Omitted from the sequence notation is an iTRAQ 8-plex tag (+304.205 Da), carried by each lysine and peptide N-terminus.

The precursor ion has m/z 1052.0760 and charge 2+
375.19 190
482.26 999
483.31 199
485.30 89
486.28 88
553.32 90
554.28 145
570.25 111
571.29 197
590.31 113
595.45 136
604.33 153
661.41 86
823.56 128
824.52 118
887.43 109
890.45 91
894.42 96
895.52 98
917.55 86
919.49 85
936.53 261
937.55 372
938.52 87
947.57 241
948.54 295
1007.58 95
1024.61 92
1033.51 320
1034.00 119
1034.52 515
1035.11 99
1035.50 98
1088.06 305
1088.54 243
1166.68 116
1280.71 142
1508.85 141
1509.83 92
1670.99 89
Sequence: QVEYLDLDLDSGK (confident, 99%)
Error: +0.8 ppm; Matched intensity: 31%; Bond coverage: 7 of 12; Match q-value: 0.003; Protein's organism: Mus musculus
Peak annotations: {"595.45": "y3", "661.41": "b3", "823.56": "y5", "824.52": "b4", "919.49": "b5-H2O", "937.55": "b5", "938.52": "y6", "1024.61": "a6", "1034.52": "b6-H2O", "1166.68": "y8", "1280.71": "b8", "1508.85": "b10", "1509.83": "b10 iso1", "1670.99": "y12"}

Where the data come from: The sample comes from Mus musculus. The study asks which proteins bind neuronal PI3K in response to astrocyte-secreted signals. Sample details: strain: Ht22; material: cells; extract: PI3K p85 immunoprecipitate; mixed channels: astrocyte conditioned media x3, cell-free media x3, blocking-peptide negative control. Proteolysis: trypsin. Instrument: Orbitrap Fusion, CID. Fragment tolerance: 0.5 m/z.